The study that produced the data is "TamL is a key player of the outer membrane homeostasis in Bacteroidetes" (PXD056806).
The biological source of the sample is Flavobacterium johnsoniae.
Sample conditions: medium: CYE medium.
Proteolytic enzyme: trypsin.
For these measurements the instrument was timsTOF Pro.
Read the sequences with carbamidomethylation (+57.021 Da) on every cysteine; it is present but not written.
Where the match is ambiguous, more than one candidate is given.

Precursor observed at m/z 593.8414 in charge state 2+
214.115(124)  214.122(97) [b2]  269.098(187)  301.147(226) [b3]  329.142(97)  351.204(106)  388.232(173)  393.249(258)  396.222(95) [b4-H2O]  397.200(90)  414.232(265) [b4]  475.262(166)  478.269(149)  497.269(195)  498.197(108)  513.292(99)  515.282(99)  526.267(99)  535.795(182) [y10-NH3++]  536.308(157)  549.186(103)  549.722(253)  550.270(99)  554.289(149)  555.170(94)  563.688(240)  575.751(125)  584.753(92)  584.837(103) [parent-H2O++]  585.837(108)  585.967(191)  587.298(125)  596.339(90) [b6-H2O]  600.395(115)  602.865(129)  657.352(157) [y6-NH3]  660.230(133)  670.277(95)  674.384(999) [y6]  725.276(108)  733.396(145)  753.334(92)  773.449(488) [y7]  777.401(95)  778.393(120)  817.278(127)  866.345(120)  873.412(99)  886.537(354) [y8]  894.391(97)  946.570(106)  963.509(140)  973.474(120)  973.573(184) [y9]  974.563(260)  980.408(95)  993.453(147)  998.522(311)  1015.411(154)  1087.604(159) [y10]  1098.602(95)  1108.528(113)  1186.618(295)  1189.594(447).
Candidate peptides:
- VNSLVTVVNNK (0.99)
Modifications: none
Monoisotopic mass: 1185.6717 Da
Intensity explained: 31%
Bond coverage: 5 of 10
Source protein: SusC-like TonB-dependent receptor (Fjoh_2008, A5FIC5)
Species: Flavobacterium johnsoniae
Precursor neutral mass: 1185.668 Da
Order not shown by the fragments: T6-K11